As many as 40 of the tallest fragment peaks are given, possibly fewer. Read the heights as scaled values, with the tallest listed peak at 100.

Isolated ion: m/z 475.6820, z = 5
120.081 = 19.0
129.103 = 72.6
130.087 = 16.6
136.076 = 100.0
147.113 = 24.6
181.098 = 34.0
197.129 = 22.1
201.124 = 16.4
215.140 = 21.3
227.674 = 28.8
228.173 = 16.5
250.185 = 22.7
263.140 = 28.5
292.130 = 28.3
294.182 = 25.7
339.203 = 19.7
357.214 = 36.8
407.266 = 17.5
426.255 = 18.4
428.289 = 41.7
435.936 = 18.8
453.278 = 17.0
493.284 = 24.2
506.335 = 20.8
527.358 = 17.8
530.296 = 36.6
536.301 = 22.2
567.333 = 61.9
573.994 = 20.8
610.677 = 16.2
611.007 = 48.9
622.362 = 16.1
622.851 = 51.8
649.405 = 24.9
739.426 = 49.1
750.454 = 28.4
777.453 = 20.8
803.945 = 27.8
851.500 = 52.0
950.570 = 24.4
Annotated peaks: imm. F (120.081); y(1)-H2O (129.103); y(1)-NH3 (130.087); y(1) (147.113); b(2) (228.173); y(3)-NH3 (357.214); y(7)++ (426.255); b(4) (428.289); y(11)+++ (435.936); y(13)+++ (493.284); b(5) (527.358); y(14)+++ (536.301); y(15)+++ (573.994); y(5) (649.405); y(13)++ (739.426); y(6) (750.454); y(14)++ (803.945); y(7) (851.500); y(8) (950.570)
Potential peptides: {"VKTVVQLEGDNKLVTTFKNIK": 0.99}
PTMs: none
Elemental formula: C107H184N28O32
Backbone bonds with an ion: 12 of 20
Protein match: Fatty acid-binding protein, liver (FABP1, P07148)
Precursor neutral mass: 2373.374 Da
Order not shown by the fragments: V1-K2, T3-V4, G9-D10, N11-L13, F17-I20

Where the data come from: The analysed material came from Homo sapiens. Digest: trypsin. Fragmentation was done with HCD.